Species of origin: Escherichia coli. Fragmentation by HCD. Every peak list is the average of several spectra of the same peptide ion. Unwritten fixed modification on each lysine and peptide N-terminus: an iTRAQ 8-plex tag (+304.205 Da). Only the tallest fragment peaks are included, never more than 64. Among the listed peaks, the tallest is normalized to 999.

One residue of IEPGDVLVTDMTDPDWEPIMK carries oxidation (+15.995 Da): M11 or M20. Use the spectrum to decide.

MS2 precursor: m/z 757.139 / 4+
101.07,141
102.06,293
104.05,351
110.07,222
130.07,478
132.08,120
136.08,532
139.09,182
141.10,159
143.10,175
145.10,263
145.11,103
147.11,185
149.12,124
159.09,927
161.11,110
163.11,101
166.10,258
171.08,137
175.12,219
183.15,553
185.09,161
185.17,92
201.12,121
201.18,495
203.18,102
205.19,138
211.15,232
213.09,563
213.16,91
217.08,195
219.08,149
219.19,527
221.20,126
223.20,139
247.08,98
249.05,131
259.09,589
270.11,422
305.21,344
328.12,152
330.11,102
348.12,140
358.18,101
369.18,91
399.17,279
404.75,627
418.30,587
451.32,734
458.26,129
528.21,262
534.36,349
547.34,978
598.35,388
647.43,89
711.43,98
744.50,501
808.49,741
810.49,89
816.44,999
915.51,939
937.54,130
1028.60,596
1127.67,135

y4++ at 404.75, y2 at 598.35 and y4 at 808.49 can be explained by M20 but not by M11. Localized to M20: IEPGDVLVTDMTDPDWEPIM[Oxidation]K.

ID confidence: very high
Annotation: {"102.06": "Imm-E", "104.05": "Imm-M", "159.09": "Imm-W", "183.15": "int PI-CO", "185.09": "int DP-CO", "185.17": "int VL-CO", "201.12": "int VT", "211.15": "int PI", "213.09": "int DP", "213.16": "int VL", "217.08": "int TD", "219.08": "int DM-CO", "247.08": "int DM", "270.11": "int PGD", "305.21": "tag ion", "328.12": "int DPD", "330.11": "int TDM-H2O", "348.12": "int TDM", "358.18": "int PIM[Oxidation]", "369.18": "int PGDV", "399.17": "int PDW", "404.75": "y4++", "418.30": "b1", "451.32": "y1", "528.21": "int PDWE", "534.36": "y2-CH4SO", "547.34": "b2", "598.35": "y2", "647.43": "y3-CH4SO", "711.43": "y3", "744.50": "y4-CH4SO", "808.49": "y4", "816.44": "b5", "915.51": "b6", "937.54": "y5", "1028.60": "b7", "1127.67": "b8"}